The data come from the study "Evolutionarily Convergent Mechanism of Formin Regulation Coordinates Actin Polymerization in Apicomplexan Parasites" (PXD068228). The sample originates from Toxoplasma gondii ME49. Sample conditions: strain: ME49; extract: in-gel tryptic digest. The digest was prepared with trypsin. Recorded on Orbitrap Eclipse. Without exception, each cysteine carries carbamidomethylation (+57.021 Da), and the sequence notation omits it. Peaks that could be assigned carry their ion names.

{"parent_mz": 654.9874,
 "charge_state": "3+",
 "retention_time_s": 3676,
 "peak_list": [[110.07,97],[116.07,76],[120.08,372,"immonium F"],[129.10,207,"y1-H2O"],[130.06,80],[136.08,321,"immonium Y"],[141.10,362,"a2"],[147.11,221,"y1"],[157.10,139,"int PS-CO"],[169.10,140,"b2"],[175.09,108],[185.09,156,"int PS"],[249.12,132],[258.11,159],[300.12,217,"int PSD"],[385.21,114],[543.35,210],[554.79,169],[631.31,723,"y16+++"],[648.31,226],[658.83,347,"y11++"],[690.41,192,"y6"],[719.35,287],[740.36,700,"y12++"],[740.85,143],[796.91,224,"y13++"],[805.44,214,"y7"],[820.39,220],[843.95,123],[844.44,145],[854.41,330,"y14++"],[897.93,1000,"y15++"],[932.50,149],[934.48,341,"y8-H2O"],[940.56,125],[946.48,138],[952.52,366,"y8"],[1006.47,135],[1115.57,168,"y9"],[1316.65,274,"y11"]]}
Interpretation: APSDIYSNYFDKQTSVK - firm, 99%
Mods: none
Molecular formula: C88H131N21O30
Monoisotopic mass: 1961.9371 Da
Precursor mass error: +1.7 ppm
Matched intensity: 71%
Backbone bonds with an ion: 11 of 16
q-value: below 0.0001
Protein: Heat shock protein 90, putative (TGME49_244560, A0A125YHZ8)
Position in protein: 410-426
Protein's organism: Toxoplasma gondii
Residues the ladder does not order: S7-N8, K12-V16